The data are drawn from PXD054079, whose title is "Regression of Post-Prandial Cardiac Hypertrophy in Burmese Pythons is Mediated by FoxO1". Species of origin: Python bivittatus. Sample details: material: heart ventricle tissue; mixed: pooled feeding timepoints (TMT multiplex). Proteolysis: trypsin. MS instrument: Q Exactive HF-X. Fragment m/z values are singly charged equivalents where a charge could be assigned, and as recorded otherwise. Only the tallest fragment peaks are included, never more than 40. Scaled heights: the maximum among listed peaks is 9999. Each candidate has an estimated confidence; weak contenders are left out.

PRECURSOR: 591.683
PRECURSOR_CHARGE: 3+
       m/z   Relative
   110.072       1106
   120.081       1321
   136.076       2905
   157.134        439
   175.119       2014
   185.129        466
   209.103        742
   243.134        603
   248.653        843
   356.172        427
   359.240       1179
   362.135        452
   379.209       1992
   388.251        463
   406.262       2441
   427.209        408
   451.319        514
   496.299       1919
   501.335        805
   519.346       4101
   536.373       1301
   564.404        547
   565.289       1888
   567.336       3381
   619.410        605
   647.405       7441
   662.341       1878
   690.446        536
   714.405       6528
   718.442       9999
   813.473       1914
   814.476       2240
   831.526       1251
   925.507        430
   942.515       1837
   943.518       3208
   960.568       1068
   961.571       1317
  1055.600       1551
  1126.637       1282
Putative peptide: [TMTpro]-TLQALEVFAHALR, confident
Theoretical neutral mass: 1772.0269 Da
Share of listed intensity explained: 75%
Bonds covered: 11 of 12
Taxon: Python bivittatus
Neutral mass: 1772.027 Da
Residues the ladder does not order: A11-L12
What each peak is:
H immonium 110.072
F immonium 120.081
internal AL-CO 157.134
y1 175.119
internal AL 185.129
internal AH 209.103
internal LE 243.134
y4++ 248.653
internal FAH 356.172
y3 359.240
b1 406.262
internal FAHA 427.209
y4 496.299
b2-H2O 501.335
b2 519.346
y5 567.336
a3 619.410
b3 647.405
a4 690.446
y6 714.405
b4 718.442
y7 813.473
b5 831.526
y8 942.515
b6 960.568
y9 1055.600
y10 1126.637